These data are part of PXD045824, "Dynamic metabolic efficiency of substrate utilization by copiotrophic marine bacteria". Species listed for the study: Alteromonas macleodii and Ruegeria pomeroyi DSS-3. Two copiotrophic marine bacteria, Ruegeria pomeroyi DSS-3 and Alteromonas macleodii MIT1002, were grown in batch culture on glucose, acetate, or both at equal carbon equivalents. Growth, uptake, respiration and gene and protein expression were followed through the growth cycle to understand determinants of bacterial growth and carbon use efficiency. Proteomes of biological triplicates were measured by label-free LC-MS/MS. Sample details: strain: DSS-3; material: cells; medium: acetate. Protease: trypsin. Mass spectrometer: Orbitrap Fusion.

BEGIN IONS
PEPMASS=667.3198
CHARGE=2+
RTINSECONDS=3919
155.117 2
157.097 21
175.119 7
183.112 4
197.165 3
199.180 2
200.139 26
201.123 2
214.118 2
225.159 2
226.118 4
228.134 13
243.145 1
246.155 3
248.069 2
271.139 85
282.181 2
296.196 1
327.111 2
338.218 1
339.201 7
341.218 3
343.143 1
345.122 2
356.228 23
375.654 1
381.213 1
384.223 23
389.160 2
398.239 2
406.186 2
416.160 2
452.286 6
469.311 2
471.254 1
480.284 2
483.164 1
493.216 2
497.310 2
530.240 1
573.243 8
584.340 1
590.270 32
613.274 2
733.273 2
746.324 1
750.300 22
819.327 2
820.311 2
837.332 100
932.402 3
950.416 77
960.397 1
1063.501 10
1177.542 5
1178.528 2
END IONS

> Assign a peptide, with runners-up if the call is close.
- GVNIISC[+57.0215]PSC[+57.0215]AR: secure, 99%

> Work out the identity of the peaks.
157.097 [b2], 175.119 [y1], 183.112 [int. IS-H2O], 200.139 [int. NI-CO], 201.123 [int. IS], 214.118 [int. VN], 228.134 [int. NI], 243.145 [a3], 246.155 [y2], 248.069 [int. SC[+57.0215]], 271.139 [b3], 327.111 [int. SC[+57.0215]P-H2O], 341.218 [int. NII], 345.122 [int. SC[+57.0215]P], 356.228 [a4], 375.654 [y6++], 384.223 [b4], 389.160 [y3-NH3], 406.186 [y3], 416.160 [int. PSC[+57.0215]A], 469.311 [a5], 480.284 [b5-NH3], 493.216 [y4], 497.310 [b5], 573.243 [y5-NH3], 584.340 [b6], 590.270 [y5], 733.273 [y6-NH3], 750.300 [y6], 819.327 [y7-H2O], 820.311 [y7-NH3], 837.332 [y7], 932.402 [y8-H2O], 950.416 [y8], 1063.501 [y9], 1177.542 [y10]

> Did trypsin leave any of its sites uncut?
No, none.